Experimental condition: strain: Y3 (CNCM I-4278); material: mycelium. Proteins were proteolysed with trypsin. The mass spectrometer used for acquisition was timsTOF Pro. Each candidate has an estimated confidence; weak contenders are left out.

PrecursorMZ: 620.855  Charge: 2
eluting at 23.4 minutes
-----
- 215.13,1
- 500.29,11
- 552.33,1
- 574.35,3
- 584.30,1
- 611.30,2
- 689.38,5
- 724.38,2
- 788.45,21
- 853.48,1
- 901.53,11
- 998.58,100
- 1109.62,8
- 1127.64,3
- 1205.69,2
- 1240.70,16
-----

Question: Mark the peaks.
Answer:
574.35 y5
689.38 y6 +D
788.45 y7 +V
901.53 y8 +L
998.58 y9 +P
1127.64 y10 +E
552.33 b5
1109.62 y10-H2O
611.30 internal-PLVDDA

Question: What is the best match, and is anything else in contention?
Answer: LEPLVDDALKK, 99%

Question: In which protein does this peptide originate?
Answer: Uncharacterized protein (PDIGIT_LOCUS11667, A0A9W4UPR1), residues 557 to 567.

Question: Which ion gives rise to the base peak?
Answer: The ion observed at m/z 998.58 is y9. It represents the last 9 residues (PLVDDALKK), charge 1+.

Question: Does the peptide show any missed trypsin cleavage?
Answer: 1 in total, after K10.